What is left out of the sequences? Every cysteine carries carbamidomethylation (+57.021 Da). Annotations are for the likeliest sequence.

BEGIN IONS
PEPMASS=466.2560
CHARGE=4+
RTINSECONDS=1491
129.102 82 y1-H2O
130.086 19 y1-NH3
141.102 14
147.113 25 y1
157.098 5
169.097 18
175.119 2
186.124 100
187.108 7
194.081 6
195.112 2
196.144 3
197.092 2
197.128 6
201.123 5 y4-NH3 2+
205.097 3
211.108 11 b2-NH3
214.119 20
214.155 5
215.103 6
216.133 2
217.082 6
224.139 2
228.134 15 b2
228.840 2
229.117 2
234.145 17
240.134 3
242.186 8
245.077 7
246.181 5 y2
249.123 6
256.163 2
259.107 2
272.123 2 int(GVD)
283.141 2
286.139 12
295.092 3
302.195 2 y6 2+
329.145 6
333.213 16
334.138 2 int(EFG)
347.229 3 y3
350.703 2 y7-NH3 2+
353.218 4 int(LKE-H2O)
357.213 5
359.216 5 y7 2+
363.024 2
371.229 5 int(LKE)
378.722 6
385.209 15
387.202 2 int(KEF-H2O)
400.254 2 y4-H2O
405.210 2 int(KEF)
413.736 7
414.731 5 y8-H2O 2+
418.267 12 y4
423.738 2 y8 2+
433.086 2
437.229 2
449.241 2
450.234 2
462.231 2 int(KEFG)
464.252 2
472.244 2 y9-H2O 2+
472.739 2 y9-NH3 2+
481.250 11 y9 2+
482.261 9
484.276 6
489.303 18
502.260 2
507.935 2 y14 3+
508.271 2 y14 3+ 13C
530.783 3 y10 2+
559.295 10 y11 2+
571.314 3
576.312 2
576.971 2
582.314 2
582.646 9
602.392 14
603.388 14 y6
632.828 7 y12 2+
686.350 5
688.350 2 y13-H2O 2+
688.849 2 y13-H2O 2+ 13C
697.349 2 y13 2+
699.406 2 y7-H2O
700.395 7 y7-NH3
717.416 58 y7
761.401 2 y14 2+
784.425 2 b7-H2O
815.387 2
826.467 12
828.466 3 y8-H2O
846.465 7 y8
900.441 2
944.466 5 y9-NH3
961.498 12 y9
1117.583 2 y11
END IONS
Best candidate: VQLKEFGVDENGKATVK, probability 99%
PTMs: none; Share of listed intensity explained: 47%; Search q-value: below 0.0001; From protein: 30S ribosomal protein S1 (CCNA_03702, A0A0H3CCW5); Position in protein: 57-73; Protein's organism: Caulobacter vibrioides; Observed mass: 1860.995 Da; Order not shown by the fragments: V1-Q2, G12-K13

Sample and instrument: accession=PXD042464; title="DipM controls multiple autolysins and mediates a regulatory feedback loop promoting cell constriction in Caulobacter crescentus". Taxon: Caulobacter vibrioides. Sample details: strain: NA1000 derivative; material: cells; extract: anti-FLAG co-immunoprecipitation after formaldehyde crosslinking. Protease: trypsin. Instrument used: Q Exactive Plus. Fragmentation used: HCD.